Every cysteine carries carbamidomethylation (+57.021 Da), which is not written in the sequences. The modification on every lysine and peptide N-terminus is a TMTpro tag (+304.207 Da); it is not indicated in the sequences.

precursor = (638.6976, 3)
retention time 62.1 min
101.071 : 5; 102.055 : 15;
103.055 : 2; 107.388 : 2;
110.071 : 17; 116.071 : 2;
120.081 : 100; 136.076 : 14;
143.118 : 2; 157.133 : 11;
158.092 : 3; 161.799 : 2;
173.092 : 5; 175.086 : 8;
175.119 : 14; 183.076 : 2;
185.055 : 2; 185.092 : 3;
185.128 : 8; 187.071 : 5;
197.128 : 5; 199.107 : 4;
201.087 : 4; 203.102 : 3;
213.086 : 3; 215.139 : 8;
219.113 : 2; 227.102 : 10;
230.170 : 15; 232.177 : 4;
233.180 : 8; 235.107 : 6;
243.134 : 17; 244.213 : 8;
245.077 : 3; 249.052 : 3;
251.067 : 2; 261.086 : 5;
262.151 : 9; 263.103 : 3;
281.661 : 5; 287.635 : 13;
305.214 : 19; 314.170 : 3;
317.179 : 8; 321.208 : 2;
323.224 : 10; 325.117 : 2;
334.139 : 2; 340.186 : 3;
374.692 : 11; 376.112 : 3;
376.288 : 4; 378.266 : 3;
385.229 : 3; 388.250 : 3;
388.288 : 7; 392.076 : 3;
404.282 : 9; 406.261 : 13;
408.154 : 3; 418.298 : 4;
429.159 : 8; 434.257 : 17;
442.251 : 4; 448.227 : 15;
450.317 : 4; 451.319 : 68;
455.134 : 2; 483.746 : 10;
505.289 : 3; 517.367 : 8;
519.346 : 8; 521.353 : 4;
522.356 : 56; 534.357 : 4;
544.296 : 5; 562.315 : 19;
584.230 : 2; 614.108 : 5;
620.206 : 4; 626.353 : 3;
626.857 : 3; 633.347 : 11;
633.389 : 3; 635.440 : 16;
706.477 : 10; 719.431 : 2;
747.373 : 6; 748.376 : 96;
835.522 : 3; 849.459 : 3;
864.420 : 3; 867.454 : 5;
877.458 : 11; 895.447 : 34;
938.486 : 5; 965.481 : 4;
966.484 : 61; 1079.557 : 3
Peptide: EQADFAIEALAK
Conf.: very likely, 85%
Not ruled out: EQADFALEALAK [long shot, 15%]
The sequence fits with Ile and with Leu.
Modified residues: only the fixed ones
Chemical formula: C74[13C]14H142N16[15N]4O26
Calculated monoisotopic mass: 1913.0755 Da
Bond coverage: 11 of 11
Measured neutral mass: 1913.071 Da
Fragment assignments (top candidate): [(451.319, "y1"), (522.356, "y2"), (635.440, "y3"), (706.477, "y4"), (835.522, "y5"), (434.257, "b1"), (562.315, "b2"), (633.347, "b3"), (748.376, "b4"), (895.447, "b5"), (966.484, "b6"), (406.261, "a1"), (867.454, "a5"), (938.486, "a6"), (157.133, "internal AI-CO"), (173.092, "internal EA-CO"), (183.076, "internal EA-H2O"), (185.128, "internal AI"), (187.071, "internal AD"), (201.087, "internal EA"), (215.139, "internal IE-CO"), (219.113, "internal FA"), (235.107, "internal DF-CO"), (243.134, "internal IE"), (263.103, "internal DF"), (314.170, "internal AIE"), (334.139, "internal ADF"), (101.071, "immonium Q"), (102.055, "immonium E"), (120.081, "immonium F"), (305.214, "tag ion")]

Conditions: The biological source of the sample is Homo sapiens. Experimental condition: strain: PC3; fraction: 8. The proteins had been digested by trypsin. Instrument = Q Exactive; fragmentation = HCD.